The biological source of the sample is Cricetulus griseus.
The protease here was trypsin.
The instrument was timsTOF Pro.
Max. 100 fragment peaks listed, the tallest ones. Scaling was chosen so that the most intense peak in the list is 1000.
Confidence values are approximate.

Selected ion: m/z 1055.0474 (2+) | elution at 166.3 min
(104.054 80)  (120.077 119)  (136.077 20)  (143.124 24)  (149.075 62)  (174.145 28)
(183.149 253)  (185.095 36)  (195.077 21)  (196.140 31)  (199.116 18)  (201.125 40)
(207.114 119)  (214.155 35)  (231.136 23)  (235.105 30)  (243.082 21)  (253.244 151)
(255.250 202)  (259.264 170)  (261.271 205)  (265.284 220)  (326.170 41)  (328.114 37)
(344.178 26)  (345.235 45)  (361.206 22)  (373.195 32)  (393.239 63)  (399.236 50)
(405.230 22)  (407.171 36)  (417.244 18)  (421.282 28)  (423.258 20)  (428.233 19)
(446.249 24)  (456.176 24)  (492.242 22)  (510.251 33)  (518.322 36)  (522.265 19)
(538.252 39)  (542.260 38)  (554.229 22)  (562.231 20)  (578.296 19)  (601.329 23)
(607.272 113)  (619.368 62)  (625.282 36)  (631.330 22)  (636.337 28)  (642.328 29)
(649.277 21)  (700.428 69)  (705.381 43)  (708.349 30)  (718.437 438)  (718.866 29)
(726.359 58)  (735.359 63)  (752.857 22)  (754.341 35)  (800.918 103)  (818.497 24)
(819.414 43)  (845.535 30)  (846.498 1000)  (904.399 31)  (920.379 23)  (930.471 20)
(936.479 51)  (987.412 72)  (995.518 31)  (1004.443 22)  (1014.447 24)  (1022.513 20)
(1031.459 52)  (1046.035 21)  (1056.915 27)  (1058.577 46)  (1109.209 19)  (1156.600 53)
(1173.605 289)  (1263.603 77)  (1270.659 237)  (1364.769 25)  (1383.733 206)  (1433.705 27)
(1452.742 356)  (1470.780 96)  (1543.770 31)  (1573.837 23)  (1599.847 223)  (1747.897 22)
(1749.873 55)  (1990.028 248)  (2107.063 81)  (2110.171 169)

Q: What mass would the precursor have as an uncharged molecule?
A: The expression (m/z − 1.00728) × 2 evaluates to 2108.080 Da.

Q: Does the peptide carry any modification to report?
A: Yes, the peptide carries a TMTpro tag on the N-terminus.

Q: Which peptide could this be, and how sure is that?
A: [TMTpro]-NVTVQPDDPISFMQLT (99%)

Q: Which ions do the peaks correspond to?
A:
ion	m/z
b5	846.498
b4	718.437
b11-H2O	1452.742
b8	1173.605
b15	1990.028
b9	1270.659
b12-H2O	1599.847
b10	1383.733
int(SF-CO)	207.114
b11	1470.780
imm. M	104.054
y11	1263.603
b4-H2O	700.428
b3	619.368
y6	726.359
b8-NH3	1156.600
y8	936.479
b7	1058.577
int(DPI)	326.170
int(PDDPI)	538.252
int(PDD)	328.114
b2	518.322
int(PDDPIS)	625.282
int(FMQ)	407.171
y6-H2O	708.349
int(SF)	235.105
y3-NH3	344.178
y3	361.206
y4	492.242
parent-H2O++	1046.035

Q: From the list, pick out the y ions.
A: y3, y4, y6, y8 and y11.